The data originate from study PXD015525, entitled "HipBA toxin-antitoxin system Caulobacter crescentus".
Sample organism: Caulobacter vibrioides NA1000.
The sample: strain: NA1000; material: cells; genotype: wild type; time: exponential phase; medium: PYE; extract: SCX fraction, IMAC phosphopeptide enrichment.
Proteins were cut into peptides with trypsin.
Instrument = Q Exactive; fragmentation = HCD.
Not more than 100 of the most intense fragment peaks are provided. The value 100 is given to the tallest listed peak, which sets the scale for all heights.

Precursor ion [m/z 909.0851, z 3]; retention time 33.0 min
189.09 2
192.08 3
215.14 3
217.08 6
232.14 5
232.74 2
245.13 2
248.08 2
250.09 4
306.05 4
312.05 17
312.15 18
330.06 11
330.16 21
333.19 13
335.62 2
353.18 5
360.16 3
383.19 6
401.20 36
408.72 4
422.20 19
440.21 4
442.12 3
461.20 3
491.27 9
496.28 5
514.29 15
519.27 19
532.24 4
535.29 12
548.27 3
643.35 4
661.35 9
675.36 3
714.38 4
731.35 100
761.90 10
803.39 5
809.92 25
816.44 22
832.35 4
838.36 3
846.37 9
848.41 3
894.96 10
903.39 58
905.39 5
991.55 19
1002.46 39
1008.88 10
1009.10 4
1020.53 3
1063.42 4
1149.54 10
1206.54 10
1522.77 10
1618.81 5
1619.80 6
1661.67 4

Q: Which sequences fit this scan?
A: DTIALFADTVEDNNGFVGDPDWTGR
Certainty: very strong

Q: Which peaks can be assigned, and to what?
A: a2 at 189.09, int TI at 215.14, b2 at 217.08, y2 at 232.14, b3-18 at 312.15, b3 at 330.16, y3 at 333.19, b4-18 at 383.19, b4 at 401.20, b5-18 at 496.28, b5 at 514.29, y4 at 519.27, b6-18 at 643.35, b6 at 661.35, b7-18 at 714.38, y6 at 731.35, y7 at 846.37, y8 at 903.39, y9 at 1002.46, y10 at 1149.54, y11 at 1206.54, y15-17 at 1661.67

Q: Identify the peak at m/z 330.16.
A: The peak at m/z 330.16 is the ion b3, which here means the first 3 residues (DTI), charge 1+.

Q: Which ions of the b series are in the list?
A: b2, b3, b4, b5 and b6.

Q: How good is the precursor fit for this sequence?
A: Theoretical m/z 909.0841; mass error +1.1 ppm.